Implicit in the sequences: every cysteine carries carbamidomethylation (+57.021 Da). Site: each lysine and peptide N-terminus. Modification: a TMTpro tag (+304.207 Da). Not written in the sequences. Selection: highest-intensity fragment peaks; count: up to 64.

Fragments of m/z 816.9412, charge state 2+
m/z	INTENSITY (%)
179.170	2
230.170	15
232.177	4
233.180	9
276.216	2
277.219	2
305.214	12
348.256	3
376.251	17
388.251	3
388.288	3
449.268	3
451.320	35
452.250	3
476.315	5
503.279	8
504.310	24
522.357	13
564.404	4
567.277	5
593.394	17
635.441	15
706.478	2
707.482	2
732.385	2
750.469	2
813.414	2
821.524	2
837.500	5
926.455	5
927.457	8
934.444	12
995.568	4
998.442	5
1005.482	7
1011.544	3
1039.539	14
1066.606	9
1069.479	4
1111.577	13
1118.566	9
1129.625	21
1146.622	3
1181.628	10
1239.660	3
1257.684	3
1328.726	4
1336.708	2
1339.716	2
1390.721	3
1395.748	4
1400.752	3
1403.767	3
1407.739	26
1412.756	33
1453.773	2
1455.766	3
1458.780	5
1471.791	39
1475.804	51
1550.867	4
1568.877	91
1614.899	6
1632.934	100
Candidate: M[+15.9949]DAGTSDAIK [probable]
Elemental formula: C56[13C]14H119N13[15N]4O24S; Theoretical neutral mass: 1631.8686 Da; Precursor mass error: -0.4 ppm; Bond coverage: 8 of 9; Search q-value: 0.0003
Fragment ions:
451.320  y1
564.404  y2
635.441  y3
750.469  y4
837.500  y5
995.568  y7
1066.606  y8
1181.628  y9
452.250  b1
567.277  b2
998.442  b7
1069.479  b8
503.279  b2-CH4SO
732.385  b5-CH4SO
934.444  b7-CH4SO
1005.482  b8-CH4SO
1118.566  b9-CH4SO
305.214  whole tag

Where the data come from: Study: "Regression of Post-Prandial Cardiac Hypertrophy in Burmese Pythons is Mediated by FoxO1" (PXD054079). The sample material stems from Python bivittatus. Sample details: material: heart ventricle tissue; mixed: pooled feeding timepoints (TMT multiplex). The protease used was trypsin. The spectra were recorded on Q Exactive HF-X. Where isotope peaks gave a fragment's charge, it was converted to its singly charged m/z.